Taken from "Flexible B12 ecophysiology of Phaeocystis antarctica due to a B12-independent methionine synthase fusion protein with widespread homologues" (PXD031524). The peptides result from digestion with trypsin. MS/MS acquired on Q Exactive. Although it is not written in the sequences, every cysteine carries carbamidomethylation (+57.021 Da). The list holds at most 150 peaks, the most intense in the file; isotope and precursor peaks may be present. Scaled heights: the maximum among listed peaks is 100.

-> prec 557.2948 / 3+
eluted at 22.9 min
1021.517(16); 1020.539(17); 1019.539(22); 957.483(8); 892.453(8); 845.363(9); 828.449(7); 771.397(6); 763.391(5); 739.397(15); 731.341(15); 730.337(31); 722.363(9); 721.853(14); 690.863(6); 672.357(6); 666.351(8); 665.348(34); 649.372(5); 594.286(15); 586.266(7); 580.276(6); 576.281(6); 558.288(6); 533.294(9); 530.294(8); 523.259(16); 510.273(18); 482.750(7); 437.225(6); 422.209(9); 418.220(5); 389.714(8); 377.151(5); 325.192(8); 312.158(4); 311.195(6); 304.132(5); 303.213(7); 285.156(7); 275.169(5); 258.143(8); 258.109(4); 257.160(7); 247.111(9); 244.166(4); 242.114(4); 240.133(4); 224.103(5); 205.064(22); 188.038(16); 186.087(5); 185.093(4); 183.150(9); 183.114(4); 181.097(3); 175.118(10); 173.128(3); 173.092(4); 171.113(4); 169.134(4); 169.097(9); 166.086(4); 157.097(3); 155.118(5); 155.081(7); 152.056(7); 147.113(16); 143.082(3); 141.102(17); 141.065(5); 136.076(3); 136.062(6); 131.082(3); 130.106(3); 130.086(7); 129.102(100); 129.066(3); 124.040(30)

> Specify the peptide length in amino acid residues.
Peptide length = 15 residues.

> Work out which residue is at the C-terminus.
Lysine (K)

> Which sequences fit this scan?
KVGQVHEGQLATM(+15.99)QK
P(correct): 0.99

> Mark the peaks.
129.102  y1-H2O
130.086  y1-NH3
130.106  y1-H2O 13C
147.113  y1
257.160  y2-H2O
258.143  y2-NH3
275.169  y2
285.156  int. VGQ
325.192  b6 2+
377.151  int. TM(+15.99)Q
389.714  b7 2+
418.220  b8 2+
422.209  y3
523.259  y4
530.294  y5-CH4SO
576.281  y5-H2O
594.286  y5
649.372  b6
721.853  y13 2+
771.397  y14 2+
892.453  y8
1021.517  y9

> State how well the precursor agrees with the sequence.
By calculation the m/z is 557.2945, which means an error of +0.5 ppm.

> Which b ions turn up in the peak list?
b6, b7 and b8.